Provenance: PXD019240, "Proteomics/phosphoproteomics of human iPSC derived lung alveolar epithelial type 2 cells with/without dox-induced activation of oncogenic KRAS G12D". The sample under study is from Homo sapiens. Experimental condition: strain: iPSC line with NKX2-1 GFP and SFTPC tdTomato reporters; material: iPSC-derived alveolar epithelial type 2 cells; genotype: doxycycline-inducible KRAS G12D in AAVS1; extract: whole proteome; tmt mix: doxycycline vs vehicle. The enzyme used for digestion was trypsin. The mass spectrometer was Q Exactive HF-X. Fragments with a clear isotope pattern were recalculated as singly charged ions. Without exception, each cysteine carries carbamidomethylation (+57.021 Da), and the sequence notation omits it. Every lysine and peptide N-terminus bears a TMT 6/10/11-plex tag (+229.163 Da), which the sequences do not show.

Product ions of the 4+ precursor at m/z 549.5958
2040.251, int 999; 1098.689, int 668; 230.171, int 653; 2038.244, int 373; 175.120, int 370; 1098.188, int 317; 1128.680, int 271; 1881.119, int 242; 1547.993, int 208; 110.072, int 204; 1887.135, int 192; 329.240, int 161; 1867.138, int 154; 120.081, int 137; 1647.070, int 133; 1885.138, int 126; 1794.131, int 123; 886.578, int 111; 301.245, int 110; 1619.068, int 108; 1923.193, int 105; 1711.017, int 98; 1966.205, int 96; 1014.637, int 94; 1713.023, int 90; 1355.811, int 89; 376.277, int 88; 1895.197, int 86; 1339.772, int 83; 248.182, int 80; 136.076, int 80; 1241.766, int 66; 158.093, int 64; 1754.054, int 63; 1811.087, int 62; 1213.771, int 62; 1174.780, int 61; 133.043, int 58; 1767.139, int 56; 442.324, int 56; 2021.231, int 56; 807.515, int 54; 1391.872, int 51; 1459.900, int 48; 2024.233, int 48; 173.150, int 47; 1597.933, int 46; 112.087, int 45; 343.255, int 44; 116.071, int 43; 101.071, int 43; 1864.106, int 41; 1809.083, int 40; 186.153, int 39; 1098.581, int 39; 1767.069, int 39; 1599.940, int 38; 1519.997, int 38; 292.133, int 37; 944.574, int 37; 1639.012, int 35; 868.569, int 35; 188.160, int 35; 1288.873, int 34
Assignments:
immonium Q: 101.071
immonium R-NH3: 112.087
immonium F: 120.081
immonium Y: 136.076
y1-NH3: 158.093
y1: 175.120
cleaved tag: 230.171
a1: 301.245
b1: 329.240
b2: 442.324
parent^2: 1098.188
parent^2 isotope: 1098.689
y10: 1339.772
a9: 1519.997
b9: 1547.993
a10: 1619.068
b10: 1647.070
y12: 1754.054
b11: 1794.131
y13: 1867.138
Call: VLGKGGYGKVFQVR
Confidence: very strong, 99%
Precursor error: -0.8 ppm; Matched intensity: 44%